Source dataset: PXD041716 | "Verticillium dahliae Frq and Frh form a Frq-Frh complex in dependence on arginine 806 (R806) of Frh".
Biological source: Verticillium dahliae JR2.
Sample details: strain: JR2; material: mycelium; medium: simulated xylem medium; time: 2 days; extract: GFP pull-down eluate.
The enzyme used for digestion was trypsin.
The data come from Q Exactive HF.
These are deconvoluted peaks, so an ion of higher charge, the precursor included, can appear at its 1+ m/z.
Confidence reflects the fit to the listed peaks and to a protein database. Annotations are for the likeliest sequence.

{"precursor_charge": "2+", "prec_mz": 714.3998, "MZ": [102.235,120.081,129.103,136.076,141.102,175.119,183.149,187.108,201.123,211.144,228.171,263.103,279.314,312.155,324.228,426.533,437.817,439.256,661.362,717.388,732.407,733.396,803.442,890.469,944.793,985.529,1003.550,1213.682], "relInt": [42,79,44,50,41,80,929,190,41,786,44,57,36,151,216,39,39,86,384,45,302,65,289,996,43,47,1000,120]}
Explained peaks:
- 175.119: y1
- 661.362: y6
- 732.407: y7
- 803.442: y8
- 890.469: y9
- 1003.550: y10
- 1213.682: y12
- 312.155: b3
- 187.108: a2
- 183.149: int PI-CO
- 201.123: int LS
- 211.144: int PI
- 324.228: int PIL
Top candidate: DVPILSAAGTNTIR
Estimated confidence: 99%
Modified residues: none; Formula: C61H106N18O21; Taxon: Verticillium dahliae; Neutral mass: 1426.785 Da